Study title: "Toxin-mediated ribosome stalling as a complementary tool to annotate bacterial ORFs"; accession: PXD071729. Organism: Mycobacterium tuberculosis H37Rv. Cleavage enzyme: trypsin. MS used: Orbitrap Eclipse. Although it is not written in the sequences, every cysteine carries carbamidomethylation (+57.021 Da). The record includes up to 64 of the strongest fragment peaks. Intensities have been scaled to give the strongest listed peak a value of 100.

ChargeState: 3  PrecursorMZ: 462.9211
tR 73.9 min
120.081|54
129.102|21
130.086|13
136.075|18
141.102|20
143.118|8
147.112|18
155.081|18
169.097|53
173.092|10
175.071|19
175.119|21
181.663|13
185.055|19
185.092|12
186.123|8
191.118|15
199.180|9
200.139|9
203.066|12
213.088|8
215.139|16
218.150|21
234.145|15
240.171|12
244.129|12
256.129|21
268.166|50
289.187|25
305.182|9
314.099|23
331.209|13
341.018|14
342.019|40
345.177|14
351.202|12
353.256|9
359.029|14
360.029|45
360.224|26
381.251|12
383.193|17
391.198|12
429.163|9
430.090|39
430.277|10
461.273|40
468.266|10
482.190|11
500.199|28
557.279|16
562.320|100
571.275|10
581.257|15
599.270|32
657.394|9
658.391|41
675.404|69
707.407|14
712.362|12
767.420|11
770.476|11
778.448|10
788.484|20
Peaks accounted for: y1-H2O = 129.102 | y1-NH3 = 130.086 | int PA-CO = 141.102 | y1 = 147.112 | int TA-H2O = 155.081 | int PA = 169.097 | int TA = 173.092 | a2 = 175.071 | b2-H2O = 185.055 | y2-H2O = 200.139 | b2 = 203.066 | int LT = 215.139 | y2 = 218.150 | int TAA = 244.129 | int PAV = 268.166 | y3 = 289.187 | b3-H2O = 314.099 | int TTAA = 345.177 | y4 = 360.224 | int PAVI = 381.251 | b4 = 429.163 | y5 = 461.273 | b5-H2O = 482.190 | b5 = 500.199 | y6 = 562.320 | a6 = 571.275 | b6-H2O = 581.257 | b6 = 599.270 | y7-H2O = 657.394 | y7 = 675.404 | y8-H2O = 770.476 | y8 = 788.484
Sequences that fit:
1. DSEPAVILTTAAAK | 0.99
Modifications: none
Molecular formula: C60H103N15O22
Monoisotopic mass: 1385.7402 Da
Precursor mass error: +0.9 ppm
Cleavages seen: 11 of 13
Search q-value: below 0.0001
Order not shown by the fragments: D1-S2, E3-P4